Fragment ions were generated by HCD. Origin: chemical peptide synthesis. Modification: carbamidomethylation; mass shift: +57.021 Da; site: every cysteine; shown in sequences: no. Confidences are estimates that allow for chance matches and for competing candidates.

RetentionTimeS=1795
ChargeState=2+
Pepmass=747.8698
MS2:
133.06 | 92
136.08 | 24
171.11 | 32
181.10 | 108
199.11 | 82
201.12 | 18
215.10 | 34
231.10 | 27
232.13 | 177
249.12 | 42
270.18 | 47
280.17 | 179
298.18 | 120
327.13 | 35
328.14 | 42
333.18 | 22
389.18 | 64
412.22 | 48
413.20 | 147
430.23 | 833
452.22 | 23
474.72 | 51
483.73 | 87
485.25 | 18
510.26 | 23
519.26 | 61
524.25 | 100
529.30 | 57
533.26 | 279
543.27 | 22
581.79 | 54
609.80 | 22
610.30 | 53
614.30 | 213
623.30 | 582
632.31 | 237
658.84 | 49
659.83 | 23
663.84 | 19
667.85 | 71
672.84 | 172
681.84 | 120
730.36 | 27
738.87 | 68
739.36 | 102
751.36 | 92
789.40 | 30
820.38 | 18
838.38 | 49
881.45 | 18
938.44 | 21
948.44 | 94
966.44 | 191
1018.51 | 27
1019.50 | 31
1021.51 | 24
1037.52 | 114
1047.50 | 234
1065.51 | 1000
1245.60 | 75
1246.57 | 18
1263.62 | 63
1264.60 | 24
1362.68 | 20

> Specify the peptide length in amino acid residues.
Length: 13 residues.

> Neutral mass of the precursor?
A neutral mass of 1493.725 Da follows from (m/z − 1.00728) × 2.

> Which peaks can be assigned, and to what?
y1 (133.06), y2 (232.13), y3 (333.18), y4 (430.23), y5 (529.30), y8 (881.45), y9 (1018.51), b5 (614.30), b6 (751.36), b7 (838.38), b8 (966.44), b8^2+ (483.73), b9 (1065.51), b9^2+ (533.26), b10^2+ (581.79), b11 (1263.62), b11^2+ (632.31), b12 (1362.68), b12^2+ (681.84), y2-NH3 (215.10), y4-H2O (412.22), y4-NH3 (413.20), b7-H2O (820.38), b8-H2O (948.44), b8-H2O^2+ (474.72), b9-H2O (1047.50), b9-H2O^2+ (524.25), b11-H2O (1245.60), b11-H2O^2+ (623.30), b12-H2O^2+ (672.84), a2 (249.12), a9 (1037.52), parent-H2O^2+ (738.87), parent-NH3^2+ (739.36), internal PT-CO (171.11), internal PT-H2O (181.10), internal PT (199.11), internal SL (201.12), internal VPT-H2O (280.17), internal VPT (298.18), internal HSQV (452.22), internal FSLH (485.25)

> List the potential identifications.
EFSLHHSQVPTVN 99%

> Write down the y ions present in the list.
y1, y2, y3, y4, y5, y8 and y9.

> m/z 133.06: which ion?
m/z 133.06 is identified as y1, representing the last residue (N), charge 1+.

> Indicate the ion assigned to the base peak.
Assignment for m/z 1065.51: b9, i.e. the first 9 residues (EFSLHHSQV), charge 1+.

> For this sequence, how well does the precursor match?
Error in ppm: -0.8 (calculated m/z 747.8704).